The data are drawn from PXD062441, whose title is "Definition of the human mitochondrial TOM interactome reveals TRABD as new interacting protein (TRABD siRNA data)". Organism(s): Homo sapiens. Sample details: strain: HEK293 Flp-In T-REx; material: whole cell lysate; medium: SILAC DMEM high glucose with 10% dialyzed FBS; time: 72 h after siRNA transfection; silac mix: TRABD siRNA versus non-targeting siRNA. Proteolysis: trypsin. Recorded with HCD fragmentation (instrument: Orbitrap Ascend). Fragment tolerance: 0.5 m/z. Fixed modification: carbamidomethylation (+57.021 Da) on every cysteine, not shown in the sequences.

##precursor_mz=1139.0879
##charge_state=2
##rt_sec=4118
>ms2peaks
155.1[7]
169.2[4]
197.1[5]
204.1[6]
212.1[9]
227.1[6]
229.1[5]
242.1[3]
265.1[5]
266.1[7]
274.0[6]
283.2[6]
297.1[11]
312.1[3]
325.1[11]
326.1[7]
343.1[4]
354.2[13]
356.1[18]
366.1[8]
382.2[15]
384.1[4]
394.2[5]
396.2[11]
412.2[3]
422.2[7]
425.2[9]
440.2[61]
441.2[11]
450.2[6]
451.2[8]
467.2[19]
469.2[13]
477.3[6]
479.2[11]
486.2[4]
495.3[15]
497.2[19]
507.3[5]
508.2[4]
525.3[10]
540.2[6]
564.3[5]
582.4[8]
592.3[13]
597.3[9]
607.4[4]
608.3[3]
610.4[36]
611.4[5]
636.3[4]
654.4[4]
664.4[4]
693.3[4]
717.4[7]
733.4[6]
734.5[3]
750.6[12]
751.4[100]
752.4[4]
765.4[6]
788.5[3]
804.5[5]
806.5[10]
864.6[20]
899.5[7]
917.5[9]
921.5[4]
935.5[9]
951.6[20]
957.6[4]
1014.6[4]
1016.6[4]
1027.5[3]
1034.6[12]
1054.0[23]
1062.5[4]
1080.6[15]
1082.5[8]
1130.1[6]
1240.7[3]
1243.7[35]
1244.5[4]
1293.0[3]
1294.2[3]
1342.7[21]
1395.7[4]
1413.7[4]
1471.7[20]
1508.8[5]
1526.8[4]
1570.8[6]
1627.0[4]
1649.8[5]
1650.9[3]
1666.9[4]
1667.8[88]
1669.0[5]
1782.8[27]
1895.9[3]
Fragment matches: y1 (155.1); y2 (283.2); a4 (297.1); b4 (325.1); a5 (354.2); b5 (382.2); y3 (396.2); a6 (467.2); b6-H2O (477.3); b6 (495.3); y4-H2O (507.3); y4 (525.3); a7 (582.4); b7-H2O (592.3); b7 (610.4); b7 M+1 (611.4); y5-H2O (636.3); y5 (654.4); y6-H2O (733.4); y6 (751.4); y6 M+1 (752.4); b9-H2O (788.5); b9 (806.5); y7 (864.6); b10-H2O (917.5); b10 (935.5); y8 (951.6); b11-H2O (1016.6); b11 (1034.6); y19^2 (1054.0); y9-H2O (1062.5); y9 (1080.6); y20^2 (1082.5); y10 (1243.7); y10 M+1 (1244.5); y11 (1342.7); b14-H2O (1395.7); b14 (1413.7); y12 (1471.7); b15-H2O (1508.8); b15 (1526.8); y13 (1570.8); y14-H2O (1649.8); y14 (1667.8); y14 M+1 (1669.0); y15 (1782.8)
Interpretation: LGPGGLDPVEVYESLPEELQK[Label:13C(6)15N(2)]
Posterior probability: 0.99
Formula: C96[13C]6H161N21[15N]2O35
Precursor mass error: -2.4 ppm
Explained intensity: 64%
Bonds covered: 19 of 20
From protein: Hsp90 co-chaperone Cdc37 (CDC37, Q16543)
Location: 287-307
Neutral mass: 2276.161 Da
Stretches of unproven order: P3-G4